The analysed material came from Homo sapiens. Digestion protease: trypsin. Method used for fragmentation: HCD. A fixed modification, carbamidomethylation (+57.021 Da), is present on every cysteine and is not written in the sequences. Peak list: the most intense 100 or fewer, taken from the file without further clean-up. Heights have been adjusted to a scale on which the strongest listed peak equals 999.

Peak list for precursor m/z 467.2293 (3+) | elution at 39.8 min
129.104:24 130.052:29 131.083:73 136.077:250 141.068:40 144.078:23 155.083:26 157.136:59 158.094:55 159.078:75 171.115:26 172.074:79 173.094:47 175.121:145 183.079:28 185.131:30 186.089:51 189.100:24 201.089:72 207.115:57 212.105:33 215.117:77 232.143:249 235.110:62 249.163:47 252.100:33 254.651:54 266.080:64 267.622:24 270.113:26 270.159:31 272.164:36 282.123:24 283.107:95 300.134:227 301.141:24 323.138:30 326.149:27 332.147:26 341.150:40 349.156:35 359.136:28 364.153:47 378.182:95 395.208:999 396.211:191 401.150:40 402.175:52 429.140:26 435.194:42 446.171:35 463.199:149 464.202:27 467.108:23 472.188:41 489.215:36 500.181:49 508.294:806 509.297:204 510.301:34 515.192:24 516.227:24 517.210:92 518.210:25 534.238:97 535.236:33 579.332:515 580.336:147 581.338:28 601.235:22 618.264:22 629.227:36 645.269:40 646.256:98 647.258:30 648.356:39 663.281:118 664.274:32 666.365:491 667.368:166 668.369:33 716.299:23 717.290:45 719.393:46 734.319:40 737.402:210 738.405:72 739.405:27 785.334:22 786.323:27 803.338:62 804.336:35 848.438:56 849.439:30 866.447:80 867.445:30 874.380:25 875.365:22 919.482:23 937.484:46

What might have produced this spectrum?
NGQYAEASALYGR (confidence 0.99)

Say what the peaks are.
AS-CO internal (131.08) | immonium Y (136.08) | AS-H2O internal (141.07) | a2 (144.08) | AL-CO internal (157.14) | y1-NH3 (158.09) | AS internal (159.08) | b2 (172.07) | AE-CO internal (173.09) | y1 (175.12) | AE-H2O internal (183.08) | AL internal (185.13) | GQ internal (186.09) | AE internal (201.09) | YA-CO internal (207.12) | y2-NH3 (215.12) | y2 (232.14) | YA internal (235.11) | y4^2 (254.65) | SAL internal (272.16) | b3-H2O (282.12) | b3-NH3 (283.11) | b3 (300.13) | GQY internal (349.16) | YAE internal (364.15) | y3-NH3 (378.18) | y3 (395.21) | y3 iso1 (396.21) | YAEA internal (435.19) | b4-NH3 (446.17) | b4 (463.20) | b4 iso1 (464.20) | y4 (508.29) | y4 iso1 (509.30) | y4 iso2 (510.30) | b5-H2O (516.23) | b5-NH3 (517.21) | b5-NH3 iso1 (518.21) | b5 (534.24) | y5 (579.33) | y5 iso1 (580.34) | y5 iso2 (581.34) | b6-H2O (645.27) | b6-NH3 (646.26) | b6-NH3 iso1 (647.26) | y6-H2O (648.36) | b6 (663.28) | y6 (666.37) | y6 iso1 (667.37) | y6 iso2 (668.37) | b7-NH3 (717.29) | y7-H2O (719.39) | b7 (734.32) | y7 (737.40) | y7 iso1 (738.41) | y7 iso2 (739.41) | b8-H2O (803.34) | b8-H2O iso1 (804.34) | y8-H2O (848.44) | y8-H2O iso1 (849.44) | y8 (866.45) | y8 iso1 (867.45) | b9-H2O (874.38) | b9-NH3 (875.37) | y9-H2O (919.48) | y9 (937.48)